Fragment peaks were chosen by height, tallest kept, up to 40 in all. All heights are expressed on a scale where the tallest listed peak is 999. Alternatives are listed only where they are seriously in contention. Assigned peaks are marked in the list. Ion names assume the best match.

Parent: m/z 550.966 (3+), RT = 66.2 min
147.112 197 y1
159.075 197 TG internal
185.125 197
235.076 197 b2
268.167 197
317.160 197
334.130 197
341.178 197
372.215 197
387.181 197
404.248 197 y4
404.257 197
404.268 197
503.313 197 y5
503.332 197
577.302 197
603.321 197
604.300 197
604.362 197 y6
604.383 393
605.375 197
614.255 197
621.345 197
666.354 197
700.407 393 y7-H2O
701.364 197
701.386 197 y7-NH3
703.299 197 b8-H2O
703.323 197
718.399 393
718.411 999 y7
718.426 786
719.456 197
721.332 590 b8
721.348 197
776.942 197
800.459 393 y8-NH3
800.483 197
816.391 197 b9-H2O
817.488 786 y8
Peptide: SM(ox)VATGSALVNTVTGVK [high]
Modified residues: oxidation on M2
Formula: C69H123N19O25S
Explained intensity: 45%

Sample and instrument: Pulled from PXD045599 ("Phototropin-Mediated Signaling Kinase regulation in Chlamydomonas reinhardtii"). Taxonomy: Chlamydomonas reinhardtii. Protease for the digest: trypsin. These spectra were measured on TripleTOF 5600.